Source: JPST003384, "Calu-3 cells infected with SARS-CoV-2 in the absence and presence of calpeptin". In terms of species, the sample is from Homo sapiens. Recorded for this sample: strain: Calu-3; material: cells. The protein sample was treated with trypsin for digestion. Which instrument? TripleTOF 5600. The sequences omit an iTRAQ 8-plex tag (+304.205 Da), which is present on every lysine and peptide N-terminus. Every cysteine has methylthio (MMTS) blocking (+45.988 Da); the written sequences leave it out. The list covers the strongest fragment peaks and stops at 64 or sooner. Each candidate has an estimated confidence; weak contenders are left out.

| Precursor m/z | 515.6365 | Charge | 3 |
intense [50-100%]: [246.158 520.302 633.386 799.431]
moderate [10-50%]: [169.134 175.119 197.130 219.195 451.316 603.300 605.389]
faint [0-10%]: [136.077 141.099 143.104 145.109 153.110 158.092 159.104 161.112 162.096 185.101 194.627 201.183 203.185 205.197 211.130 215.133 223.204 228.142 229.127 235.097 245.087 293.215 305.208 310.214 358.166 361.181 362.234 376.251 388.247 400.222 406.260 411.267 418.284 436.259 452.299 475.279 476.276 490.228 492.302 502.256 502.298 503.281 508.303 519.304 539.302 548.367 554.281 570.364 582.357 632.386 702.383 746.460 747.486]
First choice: TNIIPVIEDAR
Match confidence: good
Alternatives: none
Chemical formula: C61[13C]7H117N18[15N]O21
Calculated mass: 1543.8877 Da
Mass error: +0.0 ppm
Bond coverage: 10 of 10
Measured neutral mass: 1543.888 Da
Interpreted peaks:
| m/z | ion |
|---|---|
| 175.119 | y1 |
| 246.158 | y2 |
| 361.181 | y3 |
| 490.228 | y4 |
| 603.300 | y5 |
| 702.383 | y6 |
| 799.431 | y7 |
| 400.222 | y7++ |
| 406.260 | b1 |
| 520.302 | b2 |
| 633.386 | b3 |
| 746.460 | b4 |
| 158.092 | y1-NH3 |
| 229.127 | y2-NH3 |
| 502.298 | b2-H2O |
| 503.281 | b2-NH3 |
| 492.302 | a2 |
| 605.389 | a3 |
| 169.134 | internal-PV-CO |
| 197.130 | internal-PV |
| 310.214 | internal-IPV |
| 554.281 | internal-PVIED |